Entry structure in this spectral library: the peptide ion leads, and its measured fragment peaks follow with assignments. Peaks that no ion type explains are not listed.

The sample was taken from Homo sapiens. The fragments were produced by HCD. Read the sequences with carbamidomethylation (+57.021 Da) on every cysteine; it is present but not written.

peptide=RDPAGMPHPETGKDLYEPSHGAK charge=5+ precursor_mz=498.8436
110.07,49 H immonium
129.10,47 y1-H2O
130.09,18 y1-NH3
136.08,43 Y immonium
147.11,16 y1
201.12,19 y2-NH3
206.62,16 y4++
207.13,16 PH-CO internal
235.12,64 PH internal
272.14,51 b2
275.17,16 y3
293.11,16 YE internal
298.66,32 y6++
369.19,46 b3
412.23,20 y4
495.24,17 precursor-H2O^5
495.44,21 precursor-NH3^5
534.93,17 b15+++
543.60,40 y15+++
596.32,100 y6
600.29,17 a6
621.64,32 y17+++
628.29,89 b6
632.30,15 b17+++
684.33,21 y19+++
707.35,18 y7-H2O
725.36,29 y7
814.90,56 y15++
862.40,19 b8
888.42,25 y8
Estimated probability: 99%

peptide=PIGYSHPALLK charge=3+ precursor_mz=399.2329
84.08,37 K-NH3 immonium
86.10,100 L/I immonium
110.07,63 H immonium
129.10,41 y1-H2O
130.09,34 y1-NH3
136.08,26 Y immonium
141.10,7 PA-CO internal
147.11,44 y1
169.10,15 PA internal
183.15,66 a2
193.10,16 GY-CO internal
197.10,6 SH-CO internal
211.14,10 b2
221.09,6 GY internal
225.10,6 SH internal
260.20,9 y2
271.19,13 y5++
282.18,22 PAL internal
328.16,5 b6++
339.72,4 y6++
373.28,5 y3
383.23,7 y7++
395.27,6 PALL internal
412.21,13 b8++
444.32,8 y4
445.18,8 GYSH internal
464.77,4 y8++
493.28,18 y9++
541.37,33 y5
655.32,5 b6
678.43,6 y6
765.46,9 y7
985.55,7 y9
Estimated probability: 99%

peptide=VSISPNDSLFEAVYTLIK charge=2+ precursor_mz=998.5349
136.08,13 Y immonium
147.11,19 y1
159.11,10 a2
173.13,14 SI-CO internal
187.11,32 b2
187.14,10 TL-CO internal
201.12,38 SI internal
212.10,22 PN internal
215.14,8 TL internal
260.20,18 y2
270.14,15 SIS-H2O internal
282.18,56 b3-H2O
288.15,29 SIS internal
300.19,16 b3
327.13,45 PND internal
369.21,23 b4-H2O
373.28,16 y3
387.22,40 b4
414.16,38 SPND internal
474.33,25 y4
527.25,14 PNDSL internal
637.39,45 y5
674.31,8 PNDSLF internal
736.46,24 y6
796.92,15 y14-NH3++
805.42,100 y14++
807.50,35 y7
839.93,9 y15-H2O++
840.44,11 y15-H2O++ isotope
848.94,43 y15++
936.54,46 y8
940.49,9 y17-NH3++
1083.61,86 y9
1196.69,31 y10
1283.72,38 y11
1398.75,22 y12
1512.80,17 y13
1609.84,79 y14
1696.88,20 y15
Estimated probability: 99%